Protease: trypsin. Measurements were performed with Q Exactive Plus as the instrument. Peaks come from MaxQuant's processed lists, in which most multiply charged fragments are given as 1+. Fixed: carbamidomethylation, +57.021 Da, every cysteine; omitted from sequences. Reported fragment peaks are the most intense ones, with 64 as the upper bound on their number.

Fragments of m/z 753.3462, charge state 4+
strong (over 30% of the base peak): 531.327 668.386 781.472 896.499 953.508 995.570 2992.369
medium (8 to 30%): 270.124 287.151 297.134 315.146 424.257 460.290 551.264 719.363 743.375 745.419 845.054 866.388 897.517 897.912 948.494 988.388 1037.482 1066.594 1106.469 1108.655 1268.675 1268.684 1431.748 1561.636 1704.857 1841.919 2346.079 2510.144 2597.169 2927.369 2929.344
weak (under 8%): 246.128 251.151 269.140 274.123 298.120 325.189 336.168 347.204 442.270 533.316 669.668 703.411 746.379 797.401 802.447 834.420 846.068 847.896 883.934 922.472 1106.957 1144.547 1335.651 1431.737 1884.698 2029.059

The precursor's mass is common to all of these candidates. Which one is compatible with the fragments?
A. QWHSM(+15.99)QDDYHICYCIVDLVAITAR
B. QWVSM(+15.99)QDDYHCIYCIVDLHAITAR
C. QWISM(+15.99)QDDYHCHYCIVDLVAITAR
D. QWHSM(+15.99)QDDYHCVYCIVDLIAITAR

B fits best. b and y ions matched to peaks: 5 for A, 16 for B, 4 for C and 5 for D.

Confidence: 99%
Assignments: 347.204: y3, 460.290: y4, 531.327: y5, 668.386: y6, 781.472: y7, 896.499: y8, 995.570: y9, 1108.655: y10, 1268.675: y11, 1431.737: y12, 1704.857: y14, 1841.919: y15, 2510.144: y20, 2597.169: y21, 866.388: y21+++, 315.146: b2, 2346.079: y19-NH3, 297.134: b2-H2O, 298.120: b2-NH3, 988.388: b8-H2O, 1561.636: b12-H2O, 1884.698: b14-H2O, 1106.469: b17-H2O++, 1106.957: b17-NH3++, 287.151: a2, 246.128: internal-CI-CO, 251.151: internal-LH, 274.123: internal-CI